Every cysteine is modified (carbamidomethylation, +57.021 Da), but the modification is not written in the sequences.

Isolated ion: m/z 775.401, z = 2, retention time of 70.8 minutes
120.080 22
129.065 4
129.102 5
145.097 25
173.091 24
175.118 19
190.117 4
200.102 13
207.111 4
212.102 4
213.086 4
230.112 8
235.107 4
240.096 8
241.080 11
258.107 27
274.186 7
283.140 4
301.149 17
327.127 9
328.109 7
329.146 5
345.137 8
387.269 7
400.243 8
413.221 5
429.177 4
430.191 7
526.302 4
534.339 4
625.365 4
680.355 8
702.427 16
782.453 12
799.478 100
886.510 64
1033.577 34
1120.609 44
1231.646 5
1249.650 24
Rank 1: TAQESFSPPAFIVR, confident, 99%
Elemental formula: C71H108N18O21
Calculated monoisotopic mass: 1548.7936 Da
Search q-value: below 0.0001
Source protein: Dyp-type peroxidase (NITMOv2_0083, A0A0K2G6G9)
Species: Nitrospira moscoviensis
Residues the ladder does not order: T1-A2, P9-A10
Fragment matches:
120.080 22 imm(F)
129.065 4 unknown
129.102 5 unknown
145.097 25 a2
173.091 24 b2
175.118 19 y1
190.117 4 unknown
200.102 13 int. AQ
207.111 4 int. SF-CO
212.102 4 unknown
213.086 4 unknown
230.112 8 int. QE-CO
235.107 4 int. SF
240.096 8 int. QE-H2O
241.080 11 unknown
258.107 27 int. QE
274.186 7 y2
283.140 4 b3-H2O
301.149 17 b3
327.127 9 int. QES-H2O
328.109 7 unknown
329.146 5 int. AQE
345.137 8 int. QES
387.269 7 y3
400.243 8 y7^2
413.221 5 unknown
429.177 4 unknown
430.191 7 b4
526.302 4 int. PPAFI
534.339 4 y4
625.365 4 int. PPAFIV
680.355 8 y12-H2O^2
702.427 16 y6
782.453 12 y7-NH3
799.478 100 y7
886.510 64 y8
1033.577 34 y9
1120.609 44 y10
1231.646 5 y11-H2O
1249.650 24 y11

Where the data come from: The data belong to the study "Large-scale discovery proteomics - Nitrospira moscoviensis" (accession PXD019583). Sample: Nitrospira moscoviensis. The sample: run type: fraction series; strain: M-1; genome: NZ_CP011801.1; material: cells; medium: NOB mineral salts medium with nitrite; setting: membrane bioreactor, steady state; extract: soluble protein fraction, high pH reversed-phase fractionated; fraction: high pH fraction 6. The proteins underwent trypsin digestion. Mass spectrometer: Q Exactive.